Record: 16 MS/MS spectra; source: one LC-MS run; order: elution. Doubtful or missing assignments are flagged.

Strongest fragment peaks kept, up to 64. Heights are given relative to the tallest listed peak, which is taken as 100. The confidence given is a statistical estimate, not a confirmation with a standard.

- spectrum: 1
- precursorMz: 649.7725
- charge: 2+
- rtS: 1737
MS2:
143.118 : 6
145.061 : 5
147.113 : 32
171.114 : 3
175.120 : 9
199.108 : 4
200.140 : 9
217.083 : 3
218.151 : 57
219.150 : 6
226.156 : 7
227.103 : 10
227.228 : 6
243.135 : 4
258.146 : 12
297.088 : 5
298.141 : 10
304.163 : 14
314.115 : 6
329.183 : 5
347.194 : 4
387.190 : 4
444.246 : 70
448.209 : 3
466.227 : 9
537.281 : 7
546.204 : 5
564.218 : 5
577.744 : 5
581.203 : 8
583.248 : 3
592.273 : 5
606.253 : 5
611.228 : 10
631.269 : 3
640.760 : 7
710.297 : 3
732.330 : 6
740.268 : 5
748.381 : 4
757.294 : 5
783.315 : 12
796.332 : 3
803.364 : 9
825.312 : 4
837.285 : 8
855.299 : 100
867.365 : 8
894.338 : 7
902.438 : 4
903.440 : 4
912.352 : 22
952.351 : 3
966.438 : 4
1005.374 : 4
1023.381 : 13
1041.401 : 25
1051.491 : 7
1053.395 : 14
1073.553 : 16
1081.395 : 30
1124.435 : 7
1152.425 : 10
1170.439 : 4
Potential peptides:
1) SGIESDEDPEAK plus a sodium ion in place of a proton (+21.982 Da), site not determined 90%
Neutral mass: 1297.530 Da
Annotation: 147.113 y_1, 218.151 y_2, 347.194 y_3, 444.246 y_4, 912.352 y_8, 1041.401 y_9, 577.744 y_10 2+, 606.253 y_11 2+, 145.061 b_2, 258.146 b_3, 387.190 b_4, 611.228 b_6, 740.268 b_7, 855.299 b_8, 952.351 b_9, 1081.395 b_10, 1152.425 b_11, 200.140 y_2-H2O, 329.183 y_3-H2O, 894.338 y_8-H2O, 1023.381 y_9-H2O, 837.285 b_8-H2O, 1053.395 a_10, 1124.435 a_11, 640.760 precursor-H2O 2+, 143.118 int(GI-CO), 171.114 int(GI), 199.108 int(PE-CO), 217.083 int(ES), 227.103 int(PE), 243.135 int(IE), 298.141 int(PEA)

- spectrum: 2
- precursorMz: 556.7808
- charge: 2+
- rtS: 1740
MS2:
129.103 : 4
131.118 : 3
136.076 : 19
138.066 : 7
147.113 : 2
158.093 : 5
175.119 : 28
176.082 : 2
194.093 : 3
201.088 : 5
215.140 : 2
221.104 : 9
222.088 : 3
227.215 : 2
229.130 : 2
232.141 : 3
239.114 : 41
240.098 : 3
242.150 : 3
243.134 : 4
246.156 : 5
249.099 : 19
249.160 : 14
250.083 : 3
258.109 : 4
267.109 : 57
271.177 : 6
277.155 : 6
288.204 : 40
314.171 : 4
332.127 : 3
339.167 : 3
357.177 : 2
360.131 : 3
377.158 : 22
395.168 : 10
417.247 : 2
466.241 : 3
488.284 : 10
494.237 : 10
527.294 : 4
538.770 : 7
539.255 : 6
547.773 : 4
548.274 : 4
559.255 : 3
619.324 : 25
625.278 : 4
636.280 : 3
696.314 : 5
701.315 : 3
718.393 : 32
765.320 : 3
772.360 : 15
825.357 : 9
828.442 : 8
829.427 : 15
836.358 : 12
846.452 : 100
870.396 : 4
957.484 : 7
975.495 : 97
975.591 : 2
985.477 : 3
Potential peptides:
1) HEQVMAEIR 99%
Chemical formula: C46H77N15O15S | Monoisotopic mass: 1111.5444 Da | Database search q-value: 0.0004 | Neutral mass: 1111.547 Da | Specificity: one end was not made by the enzyme
Annotation: 175.119 y_1, 288.204 y_2, 417.247 y_3, 488.284 y_4, 619.324 y_5, 718.393 y_6, 846.452 y_7, 975.495 y_8, 267.109 b_2, 395.168 b_3, 494.237 b_4, 625.278 b_5, 696.314 b_6, 825.357 b_7, 158.093 y_1-NH3, 271.177 y_2-NH3, 828.442 y_7-H2O, 829.427 y_7-NH3, 957.484 y_8-H2O, 249.099 b_2-H2O, 377.158 b_3-H2O, 239.114 a_2, 466.241 a_4, 547.773 precursor-H2O 2+, 201.088 int(AE), 215.140 int(EI-CO), 240.098 int(EQ-H2O), 243.134 int(EI), 258.109 int(EQ), 314.171 int(AEI), 332.127 int(MAE), 339.167 int(EQV-H2O), 357.177 int(EQV), 548.274 precursor-H2O 2+ isotope

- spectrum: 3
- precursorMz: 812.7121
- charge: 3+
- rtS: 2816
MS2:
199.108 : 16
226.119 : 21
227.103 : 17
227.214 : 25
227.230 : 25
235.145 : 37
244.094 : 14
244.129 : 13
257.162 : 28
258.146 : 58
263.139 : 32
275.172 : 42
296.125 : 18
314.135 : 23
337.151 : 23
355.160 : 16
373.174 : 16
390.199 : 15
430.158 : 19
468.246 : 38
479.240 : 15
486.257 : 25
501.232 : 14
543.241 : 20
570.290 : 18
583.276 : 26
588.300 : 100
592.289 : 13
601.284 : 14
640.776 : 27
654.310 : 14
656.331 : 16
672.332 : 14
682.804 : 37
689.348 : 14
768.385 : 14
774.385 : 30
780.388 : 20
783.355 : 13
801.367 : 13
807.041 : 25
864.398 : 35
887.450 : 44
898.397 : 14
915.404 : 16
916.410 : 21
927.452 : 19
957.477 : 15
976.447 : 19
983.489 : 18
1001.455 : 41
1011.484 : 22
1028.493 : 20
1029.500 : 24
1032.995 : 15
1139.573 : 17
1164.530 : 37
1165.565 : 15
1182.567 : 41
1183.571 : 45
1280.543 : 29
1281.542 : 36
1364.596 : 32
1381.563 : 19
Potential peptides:
1) EDKLDAENIKPES[Phospho]PTTPTDQK 99%
Chemical formula: C99H163N26O43P | Monoisotopic mass: 2435.1105 Da | Neutral mass: 2435.114 Da
Annotation: 275.172 y_2, 390.199 y_3, 588.300 y_5, 689.348 y_6, 887.450 y_8, 1280.543 y_11, 640.776 y_11 2+, 373.174 b_3, 486.257 b_4, 601.284 b_5, 801.367 b_7, 915.404 b_8, 1028.493 b_9, 257.162 y_2-H2O, 258.146 y_2-NH3, 570.290 y_5-H2O, 1182.567 y_11-H3PO4, 983.489 y_18-H3PO4 2+, 355.160 b_3-H2O, 468.246 b_4-H2O, 583.276 b_5-H2O, 654.310 b_6-H2O, 783.355 b_7-H2O, 916.410 b_16-NH3 2+, 807.041 precursor-NH3 3+, 199.108 int(PT), 227.103 int(PE), 244.094 int(EN), 244.129 int(DK), 296.125 int(PTD-H2O), 314.135 int(PTD), 430.158 int(DAEN), 1029.500 b_9 isotope, 1183.571 y_11-H3PO4 isotope, 1281.542 y_11 isotope

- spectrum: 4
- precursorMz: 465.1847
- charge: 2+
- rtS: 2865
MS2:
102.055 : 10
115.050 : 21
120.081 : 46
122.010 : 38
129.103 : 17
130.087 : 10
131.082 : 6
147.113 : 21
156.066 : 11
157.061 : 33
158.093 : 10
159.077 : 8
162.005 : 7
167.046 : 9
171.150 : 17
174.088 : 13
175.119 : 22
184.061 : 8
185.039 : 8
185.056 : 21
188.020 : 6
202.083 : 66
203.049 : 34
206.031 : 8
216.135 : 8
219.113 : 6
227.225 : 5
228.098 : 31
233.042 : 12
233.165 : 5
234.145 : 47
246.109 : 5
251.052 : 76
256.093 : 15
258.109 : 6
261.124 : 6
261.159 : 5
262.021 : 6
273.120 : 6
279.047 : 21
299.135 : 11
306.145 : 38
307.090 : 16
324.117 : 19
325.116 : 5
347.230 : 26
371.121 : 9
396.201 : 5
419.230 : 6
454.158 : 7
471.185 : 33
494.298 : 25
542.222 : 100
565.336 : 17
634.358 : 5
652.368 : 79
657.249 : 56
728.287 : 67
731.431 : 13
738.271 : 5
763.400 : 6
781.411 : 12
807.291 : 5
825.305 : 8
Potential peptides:
1) SNADAFC[+45.9877]R 90%
Neutral mass: 928.355 Da
Annotation: 175.119 y_1, 324.117 y_2, 471.185 y_3, 542.222 y_4, 657.249 y_5, 728.287 y_6, 202.083 b_2, 273.120 b_3, 158.093 y_1-NH3, 307.090 y_2-NH3, 454.158 y_3-NH3, 825.305 y_7-NH3, 185.056 b_2-NH3, 256.093 b_3-NH3, 371.121 b_4-NH3, 174.088 a_2, 219.113 int(AF), 258.109 int(ADA), 120.081 imm(F)

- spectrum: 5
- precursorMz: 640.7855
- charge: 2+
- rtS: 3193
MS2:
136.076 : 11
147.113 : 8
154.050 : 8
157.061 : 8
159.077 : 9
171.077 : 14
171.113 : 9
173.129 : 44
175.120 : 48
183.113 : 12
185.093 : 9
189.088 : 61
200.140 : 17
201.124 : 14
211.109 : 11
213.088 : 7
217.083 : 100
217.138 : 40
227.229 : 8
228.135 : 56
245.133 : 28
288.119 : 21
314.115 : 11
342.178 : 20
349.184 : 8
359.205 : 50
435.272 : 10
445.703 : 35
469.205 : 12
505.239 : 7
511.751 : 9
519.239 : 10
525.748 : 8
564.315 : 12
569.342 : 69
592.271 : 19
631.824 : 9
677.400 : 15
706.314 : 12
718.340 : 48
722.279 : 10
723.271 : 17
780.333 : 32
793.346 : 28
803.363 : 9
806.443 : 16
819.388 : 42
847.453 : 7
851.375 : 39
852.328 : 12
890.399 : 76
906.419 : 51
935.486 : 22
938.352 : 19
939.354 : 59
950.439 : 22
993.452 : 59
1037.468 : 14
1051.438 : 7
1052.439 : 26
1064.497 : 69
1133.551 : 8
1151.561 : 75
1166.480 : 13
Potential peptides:
1) SEASSTC[+45.9877]PIPSR 90%
Neutral mass: 1279.556 Da
Annotation: 175.120 y_1, 359.205 y_3, 569.342 y_5, 718.340 y_6, 819.388 y_7, 906.419 y_8, 993.452 y_9, 1064.497 y_10, 217.083 b_2, 288.119 b_3, 342.178 y_3-NH3, 189.088 a_2

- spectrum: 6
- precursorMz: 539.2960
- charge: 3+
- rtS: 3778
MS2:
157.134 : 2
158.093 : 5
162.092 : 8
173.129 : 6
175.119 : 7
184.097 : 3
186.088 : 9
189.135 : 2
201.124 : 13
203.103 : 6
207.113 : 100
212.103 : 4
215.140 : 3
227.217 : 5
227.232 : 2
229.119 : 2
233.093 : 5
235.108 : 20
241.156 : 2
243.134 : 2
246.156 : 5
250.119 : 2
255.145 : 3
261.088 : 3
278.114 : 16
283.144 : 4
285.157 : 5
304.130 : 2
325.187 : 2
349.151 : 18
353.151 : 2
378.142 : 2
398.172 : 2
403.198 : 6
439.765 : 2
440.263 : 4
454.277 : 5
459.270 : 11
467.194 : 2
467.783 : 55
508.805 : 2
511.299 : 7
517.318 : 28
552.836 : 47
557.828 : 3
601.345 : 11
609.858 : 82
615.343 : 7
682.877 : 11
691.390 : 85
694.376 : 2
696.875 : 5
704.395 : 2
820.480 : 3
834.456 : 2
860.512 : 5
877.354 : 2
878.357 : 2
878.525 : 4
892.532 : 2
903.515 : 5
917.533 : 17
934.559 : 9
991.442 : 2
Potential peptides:
1) SFYNAVPNLR[Methyl]PAPR 90%
Chemical formula: C74H114N22O19 | Monoisotopic mass: 1614.8631 Da | Neutral mass: 1614.866 Da
Annotation: 175.119 y_1, 440.263 y_4, 934.559 y_8, 467.783 y_8 2+, 517.318 y_9 2+, 552.836 y_10 2+, 609.858 y_11 2+, 691.390 y_12 2+, 235.108 b_2, 398.172 b_3, 158.093 y_1-NH3, 255.145 y_2-NH3, 820.480 y_7-NH3, 917.533 y_8-NH3, 459.270 y_8-NH3 2+, 508.805 y_9-NH3 2+, 601.345 y_11-NH3 2+, 682.877 y_12-NH3 2+, 207.113 a_2, 186.088 int(NA), 212.103 int(PN), 250.119 int(YN-CO), 278.114 int(YN), 285.157 int(NAV), 325.187 int(PNL), 349.151 int(YNA)

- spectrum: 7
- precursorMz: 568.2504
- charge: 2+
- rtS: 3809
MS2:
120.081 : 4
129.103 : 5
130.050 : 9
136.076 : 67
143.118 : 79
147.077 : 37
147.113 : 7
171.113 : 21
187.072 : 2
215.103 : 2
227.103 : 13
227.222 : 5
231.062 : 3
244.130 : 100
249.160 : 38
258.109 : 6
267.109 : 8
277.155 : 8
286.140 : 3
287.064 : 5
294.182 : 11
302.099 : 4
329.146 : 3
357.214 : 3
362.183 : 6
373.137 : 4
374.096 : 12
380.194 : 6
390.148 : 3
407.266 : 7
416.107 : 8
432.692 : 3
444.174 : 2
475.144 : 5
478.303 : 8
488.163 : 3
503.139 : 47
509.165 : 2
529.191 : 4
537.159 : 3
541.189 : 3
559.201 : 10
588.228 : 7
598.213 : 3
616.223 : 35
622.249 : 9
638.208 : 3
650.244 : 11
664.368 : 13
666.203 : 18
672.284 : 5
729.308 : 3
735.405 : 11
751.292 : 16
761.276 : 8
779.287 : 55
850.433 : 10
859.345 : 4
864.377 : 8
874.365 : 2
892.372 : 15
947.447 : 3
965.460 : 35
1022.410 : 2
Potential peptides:
1) LYSC[+45.9877]HELPQ 75%
Neutral mass: 1134.486 Da
Annotation: 147.077 y_1, 244.130 y_2, 357.214 y_3, 859.345 y_7, 1022.410 y_8, 277.155 b_2, 650.244 b_5, 779.287 b_6, 390.148 b_6 2+, 892.372 b_7, 130.050 y_1-NH3, 227.103 y_2-NH3, 761.276 b_6-H2O, 874.365 b_7-H2O, 249.160 a_2, 622.249 a_5, 751.292 a_6, 864.377 a_7, 267.109 int(HE), 287.064 int(C[+45.9877]H), 362.183 int(HEL-H2O), 374.096 int(SC[+45.9877]H), 380.194 int(HEL), 416.107 int(C[+45.9877]HE), 503.139 int(SC[+45.9877]HE), 529.191 int(C[+45.9877]HEL), 537.159 int(YSC[+45.9877]H), 136.076 imm(Y)

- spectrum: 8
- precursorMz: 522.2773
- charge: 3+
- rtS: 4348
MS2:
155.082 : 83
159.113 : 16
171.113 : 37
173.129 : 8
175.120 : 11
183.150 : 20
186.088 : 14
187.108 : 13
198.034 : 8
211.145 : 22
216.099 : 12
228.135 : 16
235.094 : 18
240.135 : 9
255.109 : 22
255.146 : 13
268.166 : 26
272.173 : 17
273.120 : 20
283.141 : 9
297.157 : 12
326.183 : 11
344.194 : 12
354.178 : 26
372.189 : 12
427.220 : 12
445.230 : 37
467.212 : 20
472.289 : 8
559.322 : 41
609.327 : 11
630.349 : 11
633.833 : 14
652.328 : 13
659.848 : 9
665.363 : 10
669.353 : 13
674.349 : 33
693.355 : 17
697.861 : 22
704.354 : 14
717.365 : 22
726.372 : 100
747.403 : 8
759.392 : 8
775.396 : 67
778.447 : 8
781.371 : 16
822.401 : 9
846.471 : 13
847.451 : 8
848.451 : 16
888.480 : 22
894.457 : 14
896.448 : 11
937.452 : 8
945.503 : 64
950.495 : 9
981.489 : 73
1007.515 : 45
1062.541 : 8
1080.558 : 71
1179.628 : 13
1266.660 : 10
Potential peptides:
1) LGGASVVSLEGKPLTD plus a sodium ion in place of a proton (+21.982 Da), site not determined 90%
Neutral mass: 1563.810 Da
Annotation: 235.094 y_2, 445.230 y_4, 630.349 y_6, 781.371 y_7, 894.457 y_8, 981.489 y_9, 1080.558 y_10, 1179.628 y_11, 1266.660 y_12, 633.833 y_12 2+, 669.353 y_13 2+, 697.861 y_14 2+, 726.372 y_15 2+, 171.113 b_2, 228.135 b_3, 609.327 b_13 2+, 427.220 y_4-H2O, 1062.541 y_10-H2O, 717.365 y_15-H2O 2+, 186.088 int(GGA), 216.099 int(GAS), 273.120 int(GGAS)

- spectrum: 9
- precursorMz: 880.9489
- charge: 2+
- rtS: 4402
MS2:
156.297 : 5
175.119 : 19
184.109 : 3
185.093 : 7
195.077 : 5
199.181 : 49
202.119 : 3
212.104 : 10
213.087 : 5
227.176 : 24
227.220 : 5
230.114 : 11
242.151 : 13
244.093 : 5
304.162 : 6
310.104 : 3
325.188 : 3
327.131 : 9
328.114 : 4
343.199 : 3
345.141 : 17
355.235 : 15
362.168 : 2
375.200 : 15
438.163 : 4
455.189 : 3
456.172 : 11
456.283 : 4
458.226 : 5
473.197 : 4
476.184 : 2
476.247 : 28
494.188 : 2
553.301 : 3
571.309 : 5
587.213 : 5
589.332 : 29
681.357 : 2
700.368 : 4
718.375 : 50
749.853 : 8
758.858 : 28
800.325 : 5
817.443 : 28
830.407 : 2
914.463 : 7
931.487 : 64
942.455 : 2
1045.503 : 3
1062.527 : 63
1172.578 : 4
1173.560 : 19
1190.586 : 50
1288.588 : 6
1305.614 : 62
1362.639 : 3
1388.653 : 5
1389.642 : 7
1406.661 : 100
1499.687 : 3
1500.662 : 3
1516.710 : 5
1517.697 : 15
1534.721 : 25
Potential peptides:
1) LLQTDQMNVELTAER 99%
Chemical formula: C73H125N21O27S | Monoisotopic mass: 1759.8774 Da | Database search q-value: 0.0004 | Neutral mass: 1759.883 Da | Specificity: one end was not made by the enzyme
Annotation: 175.119 y_1, 304.162 y_2, 375.200 y_3, 476.247 y_4, 589.332 y_5, 718.375 y_6, 817.443 y_7, 931.487 y_8, 1062.527 y_9, 1190.586 y_10, 1305.614 y_11, 1406.661 y_12, 1534.721 y_13, 227.176 b_2, 355.235 b_3, 456.283 b_4, 571.309 b_5, 830.407 b_7, 700.368 y_6-H2O, 914.463 y_8-NH3, 1045.503 y_9-NH3, 1173.560 y_10-NH3, 1288.588 y_11-NH3, 1388.653 y_12-H2O, 1389.642 y_12-NH3, 1516.710 y_13-H2O, 1517.697 y_13-NH3, 758.858 y_13-H2O 2+, 553.301 b_5-H2O, 681.357 b_6-H2O, 199.181 a_2, 202.119 int(QT-CO), 212.104 int(QT-H2O), 230.114 int(QT), 242.151 int(LQ), 244.093 int(DQ), 325.188 int(LQT-H2O), 327.131 int(QTD-H2O), 343.199 int(LQT), 345.141 int(QTD), 458.226 int(LQTD), 473.197 int(QTDQ), 476.184 int(TDQM)

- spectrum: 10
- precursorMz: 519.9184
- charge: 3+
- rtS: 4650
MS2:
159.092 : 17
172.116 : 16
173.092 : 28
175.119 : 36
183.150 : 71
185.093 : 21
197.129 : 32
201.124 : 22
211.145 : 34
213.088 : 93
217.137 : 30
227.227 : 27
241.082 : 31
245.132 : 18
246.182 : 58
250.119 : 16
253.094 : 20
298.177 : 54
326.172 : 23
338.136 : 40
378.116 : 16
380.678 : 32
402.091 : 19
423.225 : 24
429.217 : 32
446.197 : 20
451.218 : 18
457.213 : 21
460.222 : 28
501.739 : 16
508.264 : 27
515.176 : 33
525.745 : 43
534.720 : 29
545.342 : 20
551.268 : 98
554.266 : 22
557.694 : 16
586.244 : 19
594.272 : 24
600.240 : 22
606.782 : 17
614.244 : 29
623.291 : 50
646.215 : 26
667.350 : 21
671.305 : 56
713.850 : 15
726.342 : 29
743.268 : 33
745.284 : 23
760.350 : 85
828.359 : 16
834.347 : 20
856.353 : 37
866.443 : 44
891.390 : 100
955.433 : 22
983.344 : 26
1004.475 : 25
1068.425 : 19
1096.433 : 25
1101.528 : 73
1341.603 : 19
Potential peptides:
1) MLTE[-18.0106]PIMHDC[+45.9877]IVK 30%
2) MLT[-18.0106]EPIMHDC[+45.9877]IVK 10%
Neutral mass: 1556.733 Da
Annotation, assuming the first: 246.182 y_2, 508.264 y_4, 623.291 y_5, 760.350 y_6, 380.678 y_6 2+, 891.390 y_7, 446.197 y_7 2+, 1004.475 y_8, 1101.528 y_9, 551.268 y_9 2+, 606.782 y_10 2+, 713.850 y_12 2+, 245.132 b_2, 457.213 b_4, 554.266 b_5, 667.350 b_6, 525.745 b_9 2+, 600.240 b_10 2+, 217.137 a_2, 429.217 a_4, 326.172 int(LTE[-18.0106]), 378.116 int(DC[+45.9877]I), 402.091 int(HDC[+45.9877]), 423.225 int(LTE[-18.0106]P), 515.176 int(HDC[+45.9877]I), 594.272 int(PIMHD), 743.268 int(PIMHDC[+45.9877])

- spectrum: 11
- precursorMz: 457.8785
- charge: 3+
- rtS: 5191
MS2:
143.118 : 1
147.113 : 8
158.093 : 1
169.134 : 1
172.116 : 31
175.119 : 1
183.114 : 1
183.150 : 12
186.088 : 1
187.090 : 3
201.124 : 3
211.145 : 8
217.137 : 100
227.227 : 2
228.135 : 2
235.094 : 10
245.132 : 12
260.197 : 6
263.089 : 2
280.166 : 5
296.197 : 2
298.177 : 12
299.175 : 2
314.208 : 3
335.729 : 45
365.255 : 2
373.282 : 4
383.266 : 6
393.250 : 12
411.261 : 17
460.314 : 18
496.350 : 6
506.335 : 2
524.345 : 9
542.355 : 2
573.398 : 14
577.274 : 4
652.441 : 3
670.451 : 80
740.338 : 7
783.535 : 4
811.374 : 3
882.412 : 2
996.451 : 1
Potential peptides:
1) C[+45.9877]ILNAAYDT[-18.0106]GFR 25%
2) C[+45.9877]ILNAAYD[-18.0106]TGFR 15%
Neutral mass: 1370.614 Da
Annotation, assuming the first: 175.119 y_1, 577.274 y_5, 740.338 y_6, 811.374 y_7, 882.412 y_8, 996.451 y_9, 263.089 b_2, 158.093 y_1-NH3, 235.094 a_2

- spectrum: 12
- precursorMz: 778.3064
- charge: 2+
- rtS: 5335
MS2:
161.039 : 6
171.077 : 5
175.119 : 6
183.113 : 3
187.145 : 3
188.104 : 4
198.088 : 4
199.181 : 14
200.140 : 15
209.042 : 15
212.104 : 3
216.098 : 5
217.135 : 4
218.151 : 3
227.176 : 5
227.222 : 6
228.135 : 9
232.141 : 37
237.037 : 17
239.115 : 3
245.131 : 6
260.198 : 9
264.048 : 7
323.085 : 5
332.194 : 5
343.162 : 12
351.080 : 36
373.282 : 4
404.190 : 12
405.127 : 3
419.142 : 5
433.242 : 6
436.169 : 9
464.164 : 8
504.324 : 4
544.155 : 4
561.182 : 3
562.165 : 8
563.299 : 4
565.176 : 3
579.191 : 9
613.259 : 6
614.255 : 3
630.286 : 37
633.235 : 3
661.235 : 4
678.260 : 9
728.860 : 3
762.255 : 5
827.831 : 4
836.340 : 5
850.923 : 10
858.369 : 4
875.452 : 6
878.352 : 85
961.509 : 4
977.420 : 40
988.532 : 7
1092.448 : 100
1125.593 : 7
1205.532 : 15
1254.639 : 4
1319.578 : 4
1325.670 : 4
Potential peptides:
1) SC[+45.9877]NIDVVC[+45.9877]PEGDGR 90%
Neutral mass: 1554.598 Da
Annotation: 175.119 y_1, 232.141 y_2, 404.190 y_4, 630.286 y_6, 878.352 y_8, 977.420 y_9, 1092.448 y_10, 1205.532 y_11, 1319.578 y_12, 237.037 b_2, 351.080 b_3, 464.164 b_4, 579.191 b_5, 678.260 b_6, 613.259 y_6-NH3, 762.255 y_7-NH3, 561.182 b_5-H2O, 562.165 b_5-NH3, 661.235 b_6-NH3, 209.042 a_2, 323.085 a_3, 436.169 a_4, 200.140 int(NI-CO), 228.135 int(NI), 264.048 int(C[+45.9877]N), 343.162 int(NID)

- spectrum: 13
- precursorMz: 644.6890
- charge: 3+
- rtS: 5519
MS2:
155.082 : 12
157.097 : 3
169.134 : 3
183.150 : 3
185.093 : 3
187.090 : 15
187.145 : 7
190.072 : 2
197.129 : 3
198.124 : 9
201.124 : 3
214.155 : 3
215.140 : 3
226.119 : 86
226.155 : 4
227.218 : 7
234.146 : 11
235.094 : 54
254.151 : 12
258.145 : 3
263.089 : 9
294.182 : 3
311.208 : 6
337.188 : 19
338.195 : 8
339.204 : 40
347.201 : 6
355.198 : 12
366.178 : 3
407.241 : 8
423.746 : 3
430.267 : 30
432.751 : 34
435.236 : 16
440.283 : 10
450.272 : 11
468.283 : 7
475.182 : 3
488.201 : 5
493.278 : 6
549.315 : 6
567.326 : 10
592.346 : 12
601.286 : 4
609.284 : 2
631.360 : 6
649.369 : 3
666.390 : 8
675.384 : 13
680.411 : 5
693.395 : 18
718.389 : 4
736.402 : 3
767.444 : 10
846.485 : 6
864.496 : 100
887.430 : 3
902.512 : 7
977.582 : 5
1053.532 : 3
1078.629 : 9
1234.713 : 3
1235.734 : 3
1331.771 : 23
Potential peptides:
1) C[+45.9877]LPQIPGVTIPSLHPVSK 90%
Neutral mass: 1931.045 Da
Annotation: 234.146 y_2, 430.267 y_4, 567.326 y_5, 680.411 y_6, 767.444 y_7, 864.496 y_8, 432.751 y_8 2+, 977.582 y_9, 1078.629 y_10, 1234.713 y_12, 1331.771 y_13, 666.390 y_13 2+, 263.089 b_2, 488.201 b_4, 601.286 b_5, 549.315 y_5-H2O, 846.485 y_8-H2O, 423.746 y_8-H2O 2+, 235.094 a_2, 155.082 int(PG), 157.097 int(GV), 169.134 int(PV-CO), 185.093 int(PS), 187.145 int(TI-CO), 197.129 int(PV), 198.124 int(PQ-CO), 201.124 int(VT), 215.140 int(TI), 226.119 int(PQ), 254.151 int(PGV), 258.145 int(GVT), 339.204 int(LPQ), 355.198 int(PGVT), 435.236 int(PSLH), 468.283 int(PGVTI), 493.278 int(PQIPG), 592.346 int(PQIPGV), 631.360 int(PSLHPV)

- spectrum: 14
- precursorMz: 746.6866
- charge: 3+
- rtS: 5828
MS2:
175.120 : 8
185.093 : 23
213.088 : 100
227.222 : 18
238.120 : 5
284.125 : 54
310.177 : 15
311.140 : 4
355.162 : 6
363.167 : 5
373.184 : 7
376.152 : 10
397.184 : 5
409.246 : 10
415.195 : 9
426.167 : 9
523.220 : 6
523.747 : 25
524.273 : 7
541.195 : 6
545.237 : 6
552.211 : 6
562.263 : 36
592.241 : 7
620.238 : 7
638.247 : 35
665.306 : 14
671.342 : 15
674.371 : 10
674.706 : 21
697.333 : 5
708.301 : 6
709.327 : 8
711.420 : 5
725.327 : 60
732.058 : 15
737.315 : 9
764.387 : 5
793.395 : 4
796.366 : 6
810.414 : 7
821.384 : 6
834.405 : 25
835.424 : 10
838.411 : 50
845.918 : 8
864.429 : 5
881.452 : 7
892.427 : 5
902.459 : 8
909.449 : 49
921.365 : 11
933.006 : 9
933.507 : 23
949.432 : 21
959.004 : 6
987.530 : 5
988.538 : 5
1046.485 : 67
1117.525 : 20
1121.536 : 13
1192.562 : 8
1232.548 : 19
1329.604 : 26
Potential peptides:
1) KGN[Deamidated]NFYIAPDAPDYFDVYK 80%
2) KGNN[Deamidated]FYIAPDAPDYFDVYK 20%
Neutral mass: 2237.038 Da
Annotation, assuming the first: 310.177 y_2, 409.246 y_3, 524.273 y_4, 671.342 y_5, 834.405 y_6, 949.432 y_7, 1046.485 y_8, 523.747 y_8 2+, 1117.525 y_9, 1232.548 y_10, 1329.604 y_11, 665.306 y_11 2+, 415.195 b_4, 562.263 b_5, 725.327 b_6, 363.167 b_6 2+, 838.411 b_7, 909.449 b_8, 1121.536 b_10, 1192.562 b_11, 284.125 b_3-NH3, 397.184 b_4-H2O, 545.237 b_5-NH3, 708.301 b_6-NH3, 821.384 b_7-NH3, 892.427 b_8-NH3, 697.333 a_6, 810.414 a_7, 881.452 a_8, 185.093 int(PD-CO), 213.088 int(PD), 311.140 int(FY), 355.162 int(APDA), 376.152 int(PDY), 426.167 int(DYF), 523.220 int(PDYF), 541.195 int(DYFD), 638.247 int(PDYFD), 737.315 int(PDYFDV)

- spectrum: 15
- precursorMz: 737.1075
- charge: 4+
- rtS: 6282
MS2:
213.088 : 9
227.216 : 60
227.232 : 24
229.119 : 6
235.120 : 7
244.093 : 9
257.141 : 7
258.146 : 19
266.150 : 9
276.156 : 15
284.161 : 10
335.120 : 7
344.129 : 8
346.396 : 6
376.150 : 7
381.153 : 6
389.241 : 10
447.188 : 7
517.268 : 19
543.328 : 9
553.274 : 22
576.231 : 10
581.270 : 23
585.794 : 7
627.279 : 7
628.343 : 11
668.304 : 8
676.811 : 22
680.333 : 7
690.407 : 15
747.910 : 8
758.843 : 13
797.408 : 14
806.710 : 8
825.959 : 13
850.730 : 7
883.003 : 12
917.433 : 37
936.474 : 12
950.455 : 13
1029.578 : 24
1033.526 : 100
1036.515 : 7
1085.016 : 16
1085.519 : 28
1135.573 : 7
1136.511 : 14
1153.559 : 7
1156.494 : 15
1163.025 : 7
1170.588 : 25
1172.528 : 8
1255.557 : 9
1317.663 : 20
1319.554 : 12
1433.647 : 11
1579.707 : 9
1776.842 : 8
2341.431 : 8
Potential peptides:
1) PVSLDQHPDYAEYIFHPMDLSTLEK 90%
Chemical formula: C134H197N31O42S | Monoisotopic mass: 2944.3953 Da | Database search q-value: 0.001 | Neutral mass: 2944.401 Da
Annotation: 276.156 y_2, 389.241 y_3, 690.407 y_6, 936.474 y_8, 1033.526 y_9, 517.268 y_9 2+, 1170.588 y_10, 585.794 y_10 2+, 1317.663 y_11, 797.408 y_13 2+, 1085.016 y_18 2+, 1153.559 y_19 2+, 284.161 b_3, 676.811 b_12 2+, 258.146 y_2-H2O, 1776.842 y_15-NH3, 266.150 b_3-H2O, 668.304 b_12-NH3 2+, 344.129 int(PMD), 376.150 int(PDY), 381.153 int(DQH), 447.188 int(PDYA), 576.231 int(PDYAE), 1085.519 y_18 2+ isotope

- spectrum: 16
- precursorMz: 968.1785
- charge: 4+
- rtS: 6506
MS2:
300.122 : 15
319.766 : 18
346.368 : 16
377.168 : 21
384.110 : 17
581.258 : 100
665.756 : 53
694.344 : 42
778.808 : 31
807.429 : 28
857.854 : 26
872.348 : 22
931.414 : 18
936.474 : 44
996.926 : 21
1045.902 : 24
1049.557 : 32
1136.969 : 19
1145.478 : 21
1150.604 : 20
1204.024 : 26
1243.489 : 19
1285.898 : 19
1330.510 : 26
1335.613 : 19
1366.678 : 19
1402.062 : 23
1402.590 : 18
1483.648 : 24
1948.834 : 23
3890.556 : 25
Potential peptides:
1) RRNDS[Phospho]YAEEEPEWFSGGPTSQSETIELIGFDDK 80%
Neutral mass: 3868.685 Da
Annotation: 377.168 y_3, 581.258 y_5, 694.344 y_6, 807.429 y_7, 936.474 y_8, 1049.557 y_9, 1150.604 y_10, 1366.678 y_12, 872.348 b_6, 1330.510 b_10, 665.756 b_10 2+, 778.808 b_12 2+, 996.926 b_17-H3PO4 2+, 1402.062 b_24-H2O 2+

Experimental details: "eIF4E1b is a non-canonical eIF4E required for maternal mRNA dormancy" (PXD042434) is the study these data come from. Species of origin: Danio rerio. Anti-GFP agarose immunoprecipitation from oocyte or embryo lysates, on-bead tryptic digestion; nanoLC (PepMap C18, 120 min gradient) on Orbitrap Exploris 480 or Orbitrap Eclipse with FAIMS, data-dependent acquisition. Cleavage enzyme: trypsin. The peptide ions were fragmented by HCD.